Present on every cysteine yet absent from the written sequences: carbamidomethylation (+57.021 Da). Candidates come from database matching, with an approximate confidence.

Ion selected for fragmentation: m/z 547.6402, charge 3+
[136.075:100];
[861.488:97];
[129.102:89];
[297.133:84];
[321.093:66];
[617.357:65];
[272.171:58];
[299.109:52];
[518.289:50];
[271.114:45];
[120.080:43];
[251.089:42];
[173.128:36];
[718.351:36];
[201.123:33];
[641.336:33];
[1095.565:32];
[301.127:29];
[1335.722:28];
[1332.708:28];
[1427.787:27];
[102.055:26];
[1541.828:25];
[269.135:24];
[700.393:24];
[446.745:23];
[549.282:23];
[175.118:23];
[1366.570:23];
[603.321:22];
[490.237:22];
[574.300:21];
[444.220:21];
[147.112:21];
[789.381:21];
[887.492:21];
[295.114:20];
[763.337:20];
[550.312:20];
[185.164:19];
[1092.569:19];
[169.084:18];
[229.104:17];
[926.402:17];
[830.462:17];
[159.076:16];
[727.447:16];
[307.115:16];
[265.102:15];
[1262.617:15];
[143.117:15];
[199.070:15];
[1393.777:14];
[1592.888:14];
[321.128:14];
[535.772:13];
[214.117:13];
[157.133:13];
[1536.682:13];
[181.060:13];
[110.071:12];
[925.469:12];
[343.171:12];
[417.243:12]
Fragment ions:
175.12 y1
417.24 y3
518.29 y4
617.36 y5
830.46 y8
887.49 y9
1427.79 y15
1541.83 y16
214.12 b2
641.34 b7
102.06 E immonium
Likeliest peptide: VNGKAGNLGGGVVTIER
Reliability: very high, 99%
Precursor mass error: -1.1 ppm | Share of listed intensity explained: 17% | Backbone bonds with an ion: 9 of 16 | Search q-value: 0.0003 | Neutral mass: 1639.899 Da | Stretches of unproven order: G3-N7, G10-V12, I15-E16

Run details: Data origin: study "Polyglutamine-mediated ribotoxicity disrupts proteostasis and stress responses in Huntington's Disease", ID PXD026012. Organisms in this study: Homo sapiens and Mus musculus. The sample: method: HCD, Orbitrap MS/MS peak list (MaxQuant). The digesting enzyme was trypsin. Peaks come from MaxQuant's processed lists, in which most multiply charged fragments are given as 1+.